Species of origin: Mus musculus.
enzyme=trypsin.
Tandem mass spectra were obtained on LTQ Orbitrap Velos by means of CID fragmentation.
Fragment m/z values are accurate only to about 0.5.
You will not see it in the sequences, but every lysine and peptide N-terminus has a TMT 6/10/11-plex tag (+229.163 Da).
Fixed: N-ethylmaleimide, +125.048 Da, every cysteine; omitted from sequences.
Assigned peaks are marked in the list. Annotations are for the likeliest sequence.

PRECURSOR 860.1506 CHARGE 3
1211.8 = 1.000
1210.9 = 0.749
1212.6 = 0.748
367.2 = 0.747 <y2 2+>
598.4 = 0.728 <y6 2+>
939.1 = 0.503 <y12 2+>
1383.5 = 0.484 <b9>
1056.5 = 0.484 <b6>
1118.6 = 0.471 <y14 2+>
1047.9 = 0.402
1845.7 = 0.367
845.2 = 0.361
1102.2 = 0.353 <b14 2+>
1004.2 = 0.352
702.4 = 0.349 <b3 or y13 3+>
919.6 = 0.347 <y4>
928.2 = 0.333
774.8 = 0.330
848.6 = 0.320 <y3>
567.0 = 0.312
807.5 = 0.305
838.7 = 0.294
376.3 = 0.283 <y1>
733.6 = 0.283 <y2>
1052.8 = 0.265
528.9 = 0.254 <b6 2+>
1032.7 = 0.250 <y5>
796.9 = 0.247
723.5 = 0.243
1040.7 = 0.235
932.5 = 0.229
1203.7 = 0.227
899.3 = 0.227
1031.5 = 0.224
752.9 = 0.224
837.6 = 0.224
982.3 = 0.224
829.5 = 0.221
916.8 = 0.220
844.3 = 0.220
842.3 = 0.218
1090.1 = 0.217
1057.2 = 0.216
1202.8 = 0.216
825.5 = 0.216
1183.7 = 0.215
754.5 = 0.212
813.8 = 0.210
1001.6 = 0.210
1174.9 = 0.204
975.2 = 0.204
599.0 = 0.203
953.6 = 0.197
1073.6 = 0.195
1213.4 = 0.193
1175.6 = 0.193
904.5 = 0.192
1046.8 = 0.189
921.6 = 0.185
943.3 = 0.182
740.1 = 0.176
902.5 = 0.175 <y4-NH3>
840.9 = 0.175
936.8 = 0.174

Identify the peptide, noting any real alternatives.
LMCPQEIVDYIADKK
Confidence: high
Other contenders: -

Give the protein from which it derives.
Acyl carrier protein, mitochondrial (Ndufab1, Q9CR21), residues 138 to 152.

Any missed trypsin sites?
1; cleavage was missed after K14.

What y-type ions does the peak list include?
y1, y2, y3, y4, y5, y6, y12 and y14.